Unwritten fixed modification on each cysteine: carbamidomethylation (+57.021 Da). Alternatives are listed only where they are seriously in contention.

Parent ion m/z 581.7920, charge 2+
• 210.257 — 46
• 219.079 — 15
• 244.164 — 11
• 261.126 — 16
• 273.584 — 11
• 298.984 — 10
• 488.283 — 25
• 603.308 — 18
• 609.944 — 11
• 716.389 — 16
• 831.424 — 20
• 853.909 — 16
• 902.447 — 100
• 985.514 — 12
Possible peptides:
  IM[Oxidation]ADLDIAER: high
Molecular formula: C48H83N13O18S; Monoisotopic mass: 1161.5700 Da; Precursor mass error: -0.5 ppm; Intensity explained: 64%; Bond coverage: 5 of 9; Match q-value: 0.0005; From protein: Type II/IV secretion system protein (C7K08_02455, A0A2P7EH57); Protein positions: 60-69; Measured neutral mass: 1161.569 Da
Fragment assignments: int M[Oxidation]A at 219.079 | b2 at 261.126 | y4 at 488.283 | y5 at 603.308 | y6 at 716.389 | y7 at 831.424 | y8 at 902.447

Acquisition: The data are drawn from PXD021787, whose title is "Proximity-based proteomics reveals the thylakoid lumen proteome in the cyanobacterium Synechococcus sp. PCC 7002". Species listed for the study: Synechococcus sp. and Picosynechococcus sp. PCC 7002. Recorded for this sample: strain: PCC 7002; material: cells; medium: A+ medium, 37 °C, continuous light; treatment: biotin-phenol 2.5 mM 30 min then H2O2 10 mM 1 min (APEX2 labelling); extract: streptavidin enrichment of biotinylated proteins, on-bead trypsin digest. Proteolysis was carried out with trypsin. These spectra were measured on Q Exactive HF-X. Fragment peaks have been charge-reduced to 1+ wherever their charge could be determined.